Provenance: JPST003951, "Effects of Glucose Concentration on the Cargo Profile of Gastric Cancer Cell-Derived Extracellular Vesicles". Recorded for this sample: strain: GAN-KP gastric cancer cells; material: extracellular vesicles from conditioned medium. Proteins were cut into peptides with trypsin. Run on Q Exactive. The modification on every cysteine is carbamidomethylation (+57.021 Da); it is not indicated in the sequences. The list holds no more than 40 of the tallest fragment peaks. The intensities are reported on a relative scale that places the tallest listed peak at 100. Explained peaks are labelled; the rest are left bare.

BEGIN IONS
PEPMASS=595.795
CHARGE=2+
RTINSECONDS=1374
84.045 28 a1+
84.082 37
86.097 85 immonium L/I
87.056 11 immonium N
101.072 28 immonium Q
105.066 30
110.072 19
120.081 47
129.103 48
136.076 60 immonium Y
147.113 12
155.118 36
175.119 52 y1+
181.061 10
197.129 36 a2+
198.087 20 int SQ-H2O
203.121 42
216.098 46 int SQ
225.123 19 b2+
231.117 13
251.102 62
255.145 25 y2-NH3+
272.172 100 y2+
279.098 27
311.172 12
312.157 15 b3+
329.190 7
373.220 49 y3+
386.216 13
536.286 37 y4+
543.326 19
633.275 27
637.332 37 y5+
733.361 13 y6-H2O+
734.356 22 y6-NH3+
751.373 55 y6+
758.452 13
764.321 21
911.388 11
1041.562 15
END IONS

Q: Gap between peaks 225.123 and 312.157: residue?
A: Gap of 87.034 observed, consistent with residue mass 87.032 for serine (S).

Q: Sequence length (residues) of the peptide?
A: 10 residues in total.

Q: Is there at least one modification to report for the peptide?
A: Yes, it has cyclisation to pyroglutamate on the N-terminus.

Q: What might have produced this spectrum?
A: (-17.03)-QLSQNTYTPR (confident, 99%)

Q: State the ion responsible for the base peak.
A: mz=272.172; ion=y2+; description=the last 2 residues (PR), charge 1+

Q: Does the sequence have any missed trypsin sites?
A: The peptide contains none.